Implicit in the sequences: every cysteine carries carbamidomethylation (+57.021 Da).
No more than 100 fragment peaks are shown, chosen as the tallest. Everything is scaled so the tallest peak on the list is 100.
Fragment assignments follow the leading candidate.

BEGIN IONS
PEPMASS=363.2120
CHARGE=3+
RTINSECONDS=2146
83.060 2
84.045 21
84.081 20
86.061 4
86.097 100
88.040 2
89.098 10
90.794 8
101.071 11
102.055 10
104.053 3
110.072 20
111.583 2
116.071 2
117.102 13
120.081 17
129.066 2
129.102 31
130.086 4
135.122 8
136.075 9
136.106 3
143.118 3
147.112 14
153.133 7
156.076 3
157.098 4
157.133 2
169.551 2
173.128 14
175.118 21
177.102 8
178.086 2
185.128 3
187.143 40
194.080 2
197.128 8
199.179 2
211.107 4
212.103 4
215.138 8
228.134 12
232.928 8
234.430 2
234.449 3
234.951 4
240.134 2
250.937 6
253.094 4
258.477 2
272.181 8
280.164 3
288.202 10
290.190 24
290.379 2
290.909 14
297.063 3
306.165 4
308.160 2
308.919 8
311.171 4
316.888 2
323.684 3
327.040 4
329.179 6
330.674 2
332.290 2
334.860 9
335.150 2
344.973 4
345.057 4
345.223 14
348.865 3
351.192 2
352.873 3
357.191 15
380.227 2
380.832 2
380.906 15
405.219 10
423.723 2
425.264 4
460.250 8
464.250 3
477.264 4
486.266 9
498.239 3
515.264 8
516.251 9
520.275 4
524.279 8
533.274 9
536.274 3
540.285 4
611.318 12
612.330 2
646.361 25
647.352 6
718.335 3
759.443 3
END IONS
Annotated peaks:
m/z 153.133: y1 +K[+6.0201]
m/z 290.190: y2 +H
m/z 405.219: y3 +D
m/z 533.274: y4 +Q
m/z 646.361: y5 +L
m/z 323.684: y5^2+
m/z 759.443: y6 +L
m/z 380.227: y6^2+
m/z 228.134: b2 +VQ
m/z 329.179: b3 +T
m/z 135.122: y1-H2O
m/z 136.106: y1-NH3
m/z 272.181: y2-H2O
m/z 515.264: y4-H2O
m/z 516.251: y4-NH3
m/z 486.266: y8-NH3^2+
m/z 211.107: b2-NH3
m/z 311.171: b3-H2O
m/z 84.045: immonium Q-NH3
m/z 86.097: immonium L/I
m/z 88.040: immonium D
m/z 101.071: immonium Q
m/z 110.072: immonium H
Call: VQTLLQDHK[+6.0201]
ID confidence: 99%
Chemical formula: C41[13C]6H80N14O15 | Calculated mass: 1086.6129 Da | Intensity explained: 38% | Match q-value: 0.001 | Protein match: Mitochondrial nicotinamide adenine dinucleotide transporter SLC25A51 (Slc25a51, Q5HZI9) | Neutral mass: 1086.614 Da

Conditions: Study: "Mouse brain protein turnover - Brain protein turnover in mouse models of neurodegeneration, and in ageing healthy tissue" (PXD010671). The sample was taken from Mus musculus. The sample: medium: heavy lysine (13C6-lysine) diet. Proteolysis: trypsin. Note that the data were acquired on Q Exactive with HCD fragmentation.